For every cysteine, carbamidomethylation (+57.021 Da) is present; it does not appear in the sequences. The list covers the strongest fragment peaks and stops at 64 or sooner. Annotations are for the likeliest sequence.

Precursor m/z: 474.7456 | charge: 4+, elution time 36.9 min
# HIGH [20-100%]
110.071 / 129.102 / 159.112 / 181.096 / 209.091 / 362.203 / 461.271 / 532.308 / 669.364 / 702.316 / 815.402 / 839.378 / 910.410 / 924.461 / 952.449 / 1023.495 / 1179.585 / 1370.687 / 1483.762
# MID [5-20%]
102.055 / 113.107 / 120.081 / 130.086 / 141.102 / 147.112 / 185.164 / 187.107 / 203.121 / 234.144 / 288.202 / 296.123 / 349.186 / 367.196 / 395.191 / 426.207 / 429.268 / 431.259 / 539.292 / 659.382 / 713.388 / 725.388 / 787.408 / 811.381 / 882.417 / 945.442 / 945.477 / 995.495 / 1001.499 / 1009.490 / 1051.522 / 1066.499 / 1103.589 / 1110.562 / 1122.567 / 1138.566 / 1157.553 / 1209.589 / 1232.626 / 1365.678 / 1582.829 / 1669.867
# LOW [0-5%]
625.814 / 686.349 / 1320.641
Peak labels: 1483.76 is y14, 159.11 is internal SV-CO, 1370.69 is y13, 110.07 is H immonium, 209.09 is b2-H2O, 669.36 is y7, 532.31 is y6, 129.10 is y1-H2O, 362.20 is y4, 461.27 is y5, 147.11 is y1, 234.14 is y2, 130.09 is y1-NH3, 1209.59 is b11-H2O, 426.21 is internal GRPD, 102.06 is a1, 296.12 is b3-H2O, 1582.83 is y15, 187.11 is internal SV, 1669.87 is y16, 120.08 is F immonium, 395.19 is b4-H2O, 1157.55 is y11, 945.48 is y9
Likeliest peptide: EPSVIGRPDFEHAVGASK (secure)
PTMs: none
Chemical formula: C83H130N24O27
Monoisotopic mass: 1894.9537 Da
Mass error: -0.2 ppm
Bonds covered: 12 of 17
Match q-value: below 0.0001
Protein match: Nebulette (Nebl, Q0II04)
Protein positions: 207-224

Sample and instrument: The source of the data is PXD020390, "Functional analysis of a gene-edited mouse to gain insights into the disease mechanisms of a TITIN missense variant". The origin of the sample is Mus musculus. Enzyme: trypsin. Acquisition was done on Q Exactive.